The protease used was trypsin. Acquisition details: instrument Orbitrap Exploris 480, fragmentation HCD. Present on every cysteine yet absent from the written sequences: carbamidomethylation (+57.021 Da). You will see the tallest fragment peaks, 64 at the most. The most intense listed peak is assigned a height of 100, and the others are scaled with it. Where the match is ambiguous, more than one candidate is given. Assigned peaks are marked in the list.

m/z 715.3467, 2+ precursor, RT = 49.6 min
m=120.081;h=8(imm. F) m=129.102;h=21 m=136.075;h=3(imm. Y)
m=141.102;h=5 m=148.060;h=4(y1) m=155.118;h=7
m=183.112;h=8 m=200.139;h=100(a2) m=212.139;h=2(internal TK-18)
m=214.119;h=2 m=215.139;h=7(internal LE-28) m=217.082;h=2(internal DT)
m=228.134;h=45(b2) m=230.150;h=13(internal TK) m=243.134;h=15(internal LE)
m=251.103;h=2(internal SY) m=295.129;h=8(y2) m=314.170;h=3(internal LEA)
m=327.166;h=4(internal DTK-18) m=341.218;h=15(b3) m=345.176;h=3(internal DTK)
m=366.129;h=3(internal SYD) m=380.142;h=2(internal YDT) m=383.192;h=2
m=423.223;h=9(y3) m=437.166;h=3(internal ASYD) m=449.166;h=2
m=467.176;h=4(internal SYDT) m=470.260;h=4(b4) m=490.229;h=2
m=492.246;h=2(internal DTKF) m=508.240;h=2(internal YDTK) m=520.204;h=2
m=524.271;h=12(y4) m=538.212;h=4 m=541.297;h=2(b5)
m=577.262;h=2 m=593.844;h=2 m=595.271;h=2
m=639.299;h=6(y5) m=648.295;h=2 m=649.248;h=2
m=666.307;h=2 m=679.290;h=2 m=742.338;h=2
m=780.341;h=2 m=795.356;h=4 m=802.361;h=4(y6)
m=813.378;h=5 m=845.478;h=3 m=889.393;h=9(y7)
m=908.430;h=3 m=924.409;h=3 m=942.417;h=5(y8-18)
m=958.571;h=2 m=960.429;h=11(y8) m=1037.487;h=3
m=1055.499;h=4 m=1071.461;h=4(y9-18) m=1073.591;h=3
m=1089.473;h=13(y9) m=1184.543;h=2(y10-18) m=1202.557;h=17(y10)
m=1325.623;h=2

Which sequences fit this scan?
NILEASYDTKFE (prob. 99%)

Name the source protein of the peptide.
Beta-conglycinin alpha subunit 1 (CG-3, P0DO16, Glycine max), residues 340 to 351 (shared; other genes: 11).

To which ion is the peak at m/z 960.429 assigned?
What appears at m/z 960.429 is y8, namely the last 8 residues (ASYDTKFE), charge 1+.

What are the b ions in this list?
b2, b3, b4 and b5.

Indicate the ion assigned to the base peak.
The signal at m/z 200.139 is annotated a2: the first 2 residues (NI), charge 1+, minus CO.